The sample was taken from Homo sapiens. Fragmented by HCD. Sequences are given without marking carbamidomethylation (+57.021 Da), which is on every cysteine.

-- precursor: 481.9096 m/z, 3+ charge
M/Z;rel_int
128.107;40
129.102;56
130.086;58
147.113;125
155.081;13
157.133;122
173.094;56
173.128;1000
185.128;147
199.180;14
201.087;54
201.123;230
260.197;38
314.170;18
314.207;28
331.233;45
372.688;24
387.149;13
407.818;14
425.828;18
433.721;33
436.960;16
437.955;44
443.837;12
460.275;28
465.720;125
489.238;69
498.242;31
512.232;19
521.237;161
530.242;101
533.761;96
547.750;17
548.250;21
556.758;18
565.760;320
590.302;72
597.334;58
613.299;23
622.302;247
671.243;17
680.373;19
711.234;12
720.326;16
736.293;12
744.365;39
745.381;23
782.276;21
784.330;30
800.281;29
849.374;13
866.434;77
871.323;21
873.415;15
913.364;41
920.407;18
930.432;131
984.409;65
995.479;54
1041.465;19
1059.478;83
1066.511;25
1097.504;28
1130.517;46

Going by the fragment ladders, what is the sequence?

The precursor, m/z 481.9096 with charge state 3+, has neutral mass 1442.707 Da.

Starting from water plus a proton (19.018), the y series reads from the C-terminus:
y1 147.113: +128.095 = K
y2 260.197: +113.084 = L/I
y3 331.233: +71.036 = A
y4 460.275: +129.042 = E
y5 597.334: +137.059 = H
y6 744.365: +147.031 = M(+15.99)
y7 873.415: +129.050 = E
y8 930.432: +57.017 = G
y9 1059.478: +129.046 = E
y10 1130.517: +71.039 = A
From the final y ion to the whole peptide (MH+): 313.20 = an unresolved gap

b series read N-terminus first; origin at a proton (1.007):
b2 201.123: +200.116 = a gap consistent with L/I + S, or T + V
b3 314.207: +113.084 = L/I

Sequence with mass gaps: <200.116>LAEGEM[Oxidation]HEALK. Read L as L or I.

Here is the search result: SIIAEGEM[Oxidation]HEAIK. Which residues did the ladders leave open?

200.116 = SI (calculated 200.116)
Total: 1442.708 Da calculated, 1442.707 Da from the precursor.

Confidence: 0.99
Annotated peaks: 129.102: y1-H2O; 130.086: y1-NH3; 147.113: y1; 157.133: internal-IA-CO; 173.094: internal-AE-CO; 173.128: a2; 185.128: internal-IA; 201.087: internal-AE; 201.123: b2; 260.197: y2; 314.170: internal-IAE; 314.207: b3; 331.233: y3; 372.688: y6^2; 387.149: internal-AEGE; 433.721: y8-CH4SO^2; 460.275: y4; 465.720: y8^2; 498.242: y9-CH4SO^2; 521.237: y9-H2O^2; 530.242: y9^2; 533.761: y10-CH4SO^2; 556.758: y10-H2O^2; 565.760: y10^2; 590.302: y11-CH4SO^2; 597.334: y5; 613.299: y11-H2O^2; 622.302: y11^2; 680.373: y6-CH4SO; 744.365: y6; 866.434: y8-CH4SO; 873.415: y7; 930.432: y8; 995.479: y9-CH4SO; 1041.465: y9-H2O; 1059.478: y9; 1066.511: y10-CH4SO; 1130.517: y10